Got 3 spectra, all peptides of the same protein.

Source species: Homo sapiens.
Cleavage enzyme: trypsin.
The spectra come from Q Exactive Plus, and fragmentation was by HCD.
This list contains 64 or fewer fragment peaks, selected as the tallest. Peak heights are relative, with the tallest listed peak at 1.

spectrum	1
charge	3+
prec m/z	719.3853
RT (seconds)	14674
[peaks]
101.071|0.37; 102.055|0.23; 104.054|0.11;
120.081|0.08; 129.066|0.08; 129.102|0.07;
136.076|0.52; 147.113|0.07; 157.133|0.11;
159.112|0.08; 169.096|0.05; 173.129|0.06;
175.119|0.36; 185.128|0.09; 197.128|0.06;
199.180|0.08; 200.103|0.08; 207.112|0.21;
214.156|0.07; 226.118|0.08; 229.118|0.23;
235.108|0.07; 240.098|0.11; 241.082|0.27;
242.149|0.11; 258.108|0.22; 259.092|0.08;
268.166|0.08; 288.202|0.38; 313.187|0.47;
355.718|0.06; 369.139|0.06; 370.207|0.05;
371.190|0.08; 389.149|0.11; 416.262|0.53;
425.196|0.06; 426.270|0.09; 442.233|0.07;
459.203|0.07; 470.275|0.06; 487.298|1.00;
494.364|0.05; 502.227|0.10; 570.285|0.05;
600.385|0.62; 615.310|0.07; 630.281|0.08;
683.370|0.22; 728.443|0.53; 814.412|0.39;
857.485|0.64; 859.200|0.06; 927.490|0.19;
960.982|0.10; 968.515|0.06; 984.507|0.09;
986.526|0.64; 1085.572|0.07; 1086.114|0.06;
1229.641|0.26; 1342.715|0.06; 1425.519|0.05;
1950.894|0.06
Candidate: LAQIQEMIGSVEEQLAQLR
Confidence: 99%
Fragment ions:
Q immonium	101.071
E immonium	102.055
M immonium	104.054
a2	157.133
y1	175.119
b2	185.128
AQ internal	200.103
QI-28 internal	214.156
VE internal	229.118
QE-18 internal	240.098
EE-18 internal	241.082
QI internal	242.149
QE internal	258.108
EE internal	259.092
y2	288.202
b3	313.187
QIQ internal	370.207
IQE internal	371.190
QEM internal	389.149
y3	416.262
b4	426.270
EQLA internal	442.233
y4-17	470.275
y4	487.298
y5	600.385
b6	683.370
y6	728.443
b7	814.412
y7	857.485
b8	927.490
y8-18	968.515
b9	984.507
y8	986.526
y11	1229.641
y12	1342.715

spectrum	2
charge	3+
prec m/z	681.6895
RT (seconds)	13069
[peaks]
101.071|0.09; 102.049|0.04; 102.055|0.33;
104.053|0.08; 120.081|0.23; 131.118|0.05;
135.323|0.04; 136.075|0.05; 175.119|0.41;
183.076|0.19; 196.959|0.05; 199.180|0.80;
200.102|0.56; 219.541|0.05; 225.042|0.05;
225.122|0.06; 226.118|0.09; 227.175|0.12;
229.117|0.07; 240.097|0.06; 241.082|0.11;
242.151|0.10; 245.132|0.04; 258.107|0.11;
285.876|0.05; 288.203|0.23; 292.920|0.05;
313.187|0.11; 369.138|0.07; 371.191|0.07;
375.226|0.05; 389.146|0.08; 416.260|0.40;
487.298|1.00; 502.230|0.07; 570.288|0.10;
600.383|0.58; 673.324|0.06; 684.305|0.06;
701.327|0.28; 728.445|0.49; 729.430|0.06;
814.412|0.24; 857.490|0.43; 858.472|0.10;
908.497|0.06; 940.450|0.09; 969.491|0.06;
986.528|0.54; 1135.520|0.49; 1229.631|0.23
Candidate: AQIQEMIGSVEEQLAQLR
Confidence: 99%
Fragment ions:
Q immonium	101.071
E immonium	102.055
M immonium	104.053
y1	175.119
b2-17	183.076
b2	200.102
VE internal	229.117
QE-18 internal	240.097
QI internal	242.151
MI internal	245.132
QE internal	258.107
y2	288.203
b3	313.187
IQE internal	371.191
QEM internal	389.146
y3	416.260
y4	487.298
IQEM internal	502.230
b5	570.288
y5	600.383
b6-17	684.305
b6	701.327
y6	728.445
b7	814.412
y7	857.490
b9-18	940.450
y8-17	969.491
y8	986.528

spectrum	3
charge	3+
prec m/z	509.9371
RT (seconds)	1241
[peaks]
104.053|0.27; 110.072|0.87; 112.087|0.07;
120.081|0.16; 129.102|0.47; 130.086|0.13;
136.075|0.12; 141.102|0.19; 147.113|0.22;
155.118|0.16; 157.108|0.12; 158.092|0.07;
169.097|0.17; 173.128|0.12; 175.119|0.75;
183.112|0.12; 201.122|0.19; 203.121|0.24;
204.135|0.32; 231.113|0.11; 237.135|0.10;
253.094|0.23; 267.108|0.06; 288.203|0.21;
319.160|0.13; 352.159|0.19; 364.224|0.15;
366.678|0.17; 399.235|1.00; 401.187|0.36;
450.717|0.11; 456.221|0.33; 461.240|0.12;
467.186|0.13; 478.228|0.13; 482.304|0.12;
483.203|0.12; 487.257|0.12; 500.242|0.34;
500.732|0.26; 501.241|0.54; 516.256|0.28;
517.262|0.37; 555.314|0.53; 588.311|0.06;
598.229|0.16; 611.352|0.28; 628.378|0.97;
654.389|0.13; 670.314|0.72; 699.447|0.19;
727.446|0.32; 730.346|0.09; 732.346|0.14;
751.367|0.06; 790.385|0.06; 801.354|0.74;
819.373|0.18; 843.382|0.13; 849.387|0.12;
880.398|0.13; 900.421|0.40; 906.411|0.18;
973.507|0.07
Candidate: Q(+0.98)IRTKVMDVHDGK
Confidence: 85%
Fragment ions:
M immonium	104.053
H immonium	110.072
R-17 immonium	112.087
y1-18	129.102
y1-17	130.086
y1	147.113
y2	204.135
VH internal	237.135
HD internal	253.094
y3	319.160
DVH internal	352.159
b6(2+)	364.224
b3	399.235
y7(2+)	401.187
y8(2+)	450.717
y4	456.221
DVHD internal	467.186
MDVH internal	483.203
b8(2+)	487.257
b5-17	611.352
b5	628.378
y6	670.314
a6	699.447
b6	727.446
y7	801.354
y8	900.421
b8	973.507

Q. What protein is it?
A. Keratin, type I cytoskeletal 14 (KRT14, P02533).

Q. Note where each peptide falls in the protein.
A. LAQIQEMIGSVEEQLAQLR (370-388), AQIQEMIGSVEEQLAQLR (371-388), QIRTKVMDVHDGK (447-459).

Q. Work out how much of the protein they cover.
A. Coverage = 32/472 residues = 7%.